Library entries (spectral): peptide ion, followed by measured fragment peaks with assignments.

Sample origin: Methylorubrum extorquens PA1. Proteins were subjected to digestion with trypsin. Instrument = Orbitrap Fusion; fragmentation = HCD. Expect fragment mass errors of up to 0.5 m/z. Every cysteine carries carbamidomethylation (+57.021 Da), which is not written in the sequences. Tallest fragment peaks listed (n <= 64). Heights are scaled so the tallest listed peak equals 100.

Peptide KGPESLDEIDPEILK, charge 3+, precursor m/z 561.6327
129.2 14 (y1-H2O+) | 130.2 14 | 143.2 31 | 147.2 18 (y1+) | 152.1 9 | 157.2 12 | 171.1 29 | 173.3 9 | 175.3 14 | 185.2 14
199.1 34 | 201.1 9 | 213.2 13 | 226.1 14 | 227.2 22 | 229.2 9 | 240.2 9 | 245.1 12 | 260.2 14 (y2+) | 272.2 19
300.2 33 (y5++) | 312.1 17 | 340.2 18 | 341.2 10 | 342.2 10 | 353.2 10 | 373.3 13 (y3+) | 385.2 9 | 412.3 11 (b4+) | 419.7 12
423.4 15 | 427.2 15 | 475.2 18 | 481.2 16 | 502.4 12 (y4+) | 529.3 16 | 543.4 10 | 548.6 13 | 549.5 13 | 556.4 11
557.5 15 | 558.2 23 | 559.1 9 | 568.3 12 | 587.6 12 | 596.4 9 | 599.4 100 (y5+) | 600.5 16 (y5+ iso1) | 612.4 11 (b6+) | 640.4 13
641.5 28 | 642.5 16 | 666.5 23 | 681.9 10 | 714.5 60 (y6+) | 715.5 10 (y6+ iso1) | 727.4 33 (b7+) | 728.4 15 (b7+ iso1) | 742.4 12 | 750.2 20
827.5 9 (y7+) | 838.7 13 | 856.5 71 (b8+) | 857.4 20 (b8+ iso1)
How sure: confident

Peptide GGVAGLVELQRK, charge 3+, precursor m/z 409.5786
115.2 14 | 120.2 40 | 129.2 34 | 130.2 13 | 136.1 14 | 143.2 30 | 171.1 17 | 175.2 11 | 185.2 24 | 190.1 13
191.1 22 | 197.2 12 | 201.1 13 | 213.2 12 | 214.1 26 (b3+) | 215.2 14 | 218.1 11 | 219.3 13 | 229.1 21 | 230.2 13
234.2 11 | 242.1 43 | 257.9 10 | 267.1 18 | 283.1 10 | 303.2 18 (y2+) | 307.9 14 | 309.0 13 | 313.3 17 | 337.1 12
341.3 13 | 342.3 15 (b8++ or b5+) | 343.3 10 | 352.0 19 | 352.7 11 | 374.3 18 | 386.9 47 (y6++) | 400.5 10 | 413.4 10 | 416.3 10
431.2 20 (y3+) | 443.5 17 (y7++) | 458.4 13 | 472.0 67 (y8++) | 476.2 15 | 488.1 13 | 492.1 11 | 498.7 11 | 506.4 16 | 507.6 100 (y9++)
538.2 11 | 539.3 12 | 544.3 45 (y4+) | 545.4 42 | 572.2 11 | 575.4 13 | 644.6 22 | 655.5 14 | 656.5 13 | 673.4 86 (y5+)
674.5 53 | 688.5 21 | 772.5 47 (y6+) | 773.5 23 (y6+ iso1)
How sure: confident

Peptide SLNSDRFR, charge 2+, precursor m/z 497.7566
112.3 7 | 129.1 12 | 173.1 100 (a2+) | 175.0 34 (y1+) | 176.1 6 | 201.2 33 (b2+) | 202.1 10 | 239.7 98 | 288.2 7 | 297.2 11 (b3-H2O+ or y4++)
313.8 8 | 322.1 13 (y2+) | 329.3 6 | 345.7 6 | 351.3 7 | 370.3 7 | 380.3 10 | 384.1 6 (b4-H2O+) | 389.1 14 | 397.6 25
402.3 6 (b4+) | 413.3 7 | 416.2 7 | 428.2 6 | 432.9 8 | 436.1 8 | 437.0 13 | 443.2 6 | 445.6 8 | 454.3 12 (y7++)
456.4 10 | 460.9 15 | 461.8 6 | 465.4 14 | 476.7 9 | 478.3 31 (y3+) | 479.4 15 | 480.4 21 | 482.9 13 | 488.7 41 (prec-H2O++)
489.4 37 | 500.2 6 (b5-NH3+) | 517.0 8 | 551.3 7 | 576.4 13 (y4-NH3+) | 578.6 6 | 580.9 10 | 593.6 7 | 594.6 8 | 602.1 6
603.2 19 | 630.5 6 | 638.3 7 | 663.3 32 | 673.3 10 (b6+) | 674.3 6 (b6+ iso1) | 734.3 11 | 738.6 6 | 760.2 15 | 777.5 55
778.5 23 | 794.6 11 (y6+) | 820.5 6 (b7+) | 838.6 16
How sure: confident

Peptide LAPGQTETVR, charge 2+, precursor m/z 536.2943
110.3 1 | 120.1 2 | 129.3 4 | 143.2 2 | 149.1 3 | 155.1 5 | 157.1 5 | 175.1 5 (y1+) | 185.1 4 (b2+) | 214.9 1
281.0 11 | 283.2 6 | 299.1 8 | 301.0 2 | 325.5 2 | 331.5 2 | 339.7 2 | 348.6 10 | 349.3 2 | 358.1 3
366.3 2 | 375.1 3 (y3+) | 386.4 4 | 387.9 2 | 400.3 2 | 415.0 6 | 426.9 2 | 435.4 12 (y8-H2O++) | 436.3 3 | 444.3 100 (y8++)
450.1 3 | 450.7 4 | 454.7 1 | 456.1 2 | 460.6 3 | 465.6 2 | 468.8 5 | 470.6 2 | 472.4 2 | 479.8 8 (y9++)
486.0 2 | 496.3 2 | 504.2 4 (y4+) | 515.4 4 | 519.6 2 | 527.5 3 (prec-H2O++) | 528.4 2 | 563.2 3 | 568.5 3 (b6+) | 572.4 5
586.9 2 | 594.7 2 | 600.8 1 | 605.4 7 (y5+) | 606.4 2 (y5+ iso1) | 644.5 4 | 651.7 2 | 697.8 2 | 717.8 4 | 733.6 5 (y6+)
773.4 2 (y7-NH3+) | 790.5 14 (y7+) | 791.4 4 (y7+ iso1) | 887.5 8 (y8+)
How sure: confident

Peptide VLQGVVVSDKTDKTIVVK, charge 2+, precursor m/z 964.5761
185.4 13 (a2+) | 187.3 17 | 242.1 15 | 256.0 33 | 272.0 17 | 285.2 27 | 301.1 18 | 306.1 33 | 327.3 27 | 330.0 24
341.1 18 | 343.2 14 | 345.1 29 | 348.0 15 | 355.6 17 | 375.3 15 | 396.0 18 | 420.2 21 | 427.2 18 | 452.4 36
468.3 39 | 469.5 22 | 572.3 16 | 588.4 16 | 596.6 37 (b6+) | 598.5 16 | 609.4 15 | 612.4 27 | 613.2 19 | 616.3 17
687.7 25 (y6+) | 694.9 35 | 714.7 50 | 726.9 14 | 765.9 17 | 778.1 14 | 783.7 19 | 842.1 17 | 850.6 21 | 866.4 23
900.6 35 | 904.0 33 (y8+) | 905.5 21 | 906.2 21 | 915.5 13 (y17++) | 919.6 15 | 931.7 13 | 946.9 18 | 947.8 14 | 956.0 100 (prec-H2O++)
1010.6 13 | 1026.0 21 | 1087.7 38 | 1127.5 13 | 1186.9 23 | 1187.6 19 | 1233.8 14 (y11+) | 1243.6 16 | 1286.1 32 | 1314.7 18
1316.7 15 | 1332.9 45 (y12+) | 1432.9 20 | 1484.6 13
How sure: confident

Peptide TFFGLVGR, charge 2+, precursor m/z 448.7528
120.3 26 (immonium F) | 129.2 4 | 130.1 3 | 143.1 5 | 147.3 3 | 149.0 10 | 150.0 4 | 151.1 5 | 157.1 4 (y1-H2O+) | 159.1 4
167.2 3 | 175.1 6 (y1+) | 176.1 4 | 177.2 6 | 205.0 4 | 221.1 100 (a2+) | 222.2 9 | 225.0 5 | 226.1 4 | 227.1 4
232.1 4 (y2+) | 245.1 4 | 249.1 18 (b2+) | 267.1 6 | 288.1 3 | 291.3 3 | 308.7 4 | 314.1 4 | 318.1 5 | 319.1 4
324.9 5 | 329.3 3 | 331.2 8 (y3+) | 341.1 4 | 342.0 7 | 343.0 6 | 344.0 13 | 345.0 7 | 346.1 5 | 357.2 4
360.0 7 | 361.0 14 | 361.9 26 | 363.0 10 | 378.1 3 (b3-H2O+) | 378.9 3 | 389.1 5 | 390.1 5 | 395.0 4 | 417.6 5
426.5 3 | 430.3 4 | 431.2 5 | 432.3 6 | 441.6 6 | 442.4 4 | 444.3 7 (y4+) | 445.2 4 | 462.6 4 | 501.3 41 (y5+)
502.2 10 (y5+ iso1) | 534.2 4 | 648.4 70 (y6+) | 649.5 17 (y6+ iso1)
How sure: confident